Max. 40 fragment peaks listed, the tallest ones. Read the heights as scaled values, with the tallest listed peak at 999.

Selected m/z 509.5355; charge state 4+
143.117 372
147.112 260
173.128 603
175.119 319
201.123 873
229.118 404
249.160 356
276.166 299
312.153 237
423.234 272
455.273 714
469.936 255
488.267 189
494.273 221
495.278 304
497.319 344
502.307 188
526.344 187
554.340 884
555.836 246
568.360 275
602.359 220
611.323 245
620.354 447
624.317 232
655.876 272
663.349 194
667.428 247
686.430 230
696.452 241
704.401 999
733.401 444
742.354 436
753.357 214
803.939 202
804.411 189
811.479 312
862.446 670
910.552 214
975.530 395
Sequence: VETVAQPAESLVDKAPKPR (0.99)
PTMs: none
Mass error: +1.0 ppm
Intensity explained: 44%
Bonds covered: 12 of 18
Stretches of unproven order: V1-E2, T3-V4, A5-Q6, S10-L11, P16-P18
Matched peaks: 175.119 (y1); 201.123 (a2); 229.118 (b2); 249.160 (y4^2); 276.166 (y5-NH3^2); 312.153 (b3-H2O); 469.936 (y13^3); 497.319 (y4); 555.836 (y10^2); 568.360 (y5); 620.354 (y11^2); 655.876 (y12^2); 696.452 (y6); 704.401 (y13^2); 803.939 (y15^2); 811.479 (y7); 910.552 (y8)

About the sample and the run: Organism(s): Mus musculus. Sample details: strain: NRAS-mutated mouse melanoma cells; material: cultured melanoma cells; medium: HAM F-12 with 10% fetal bovine serum; extract: anti-ARAF immunoprecipitation, on-bead tryptic digest. The digestion used trypsin. MS instrument: Q Exactive HF-X | fragmentation: HCD.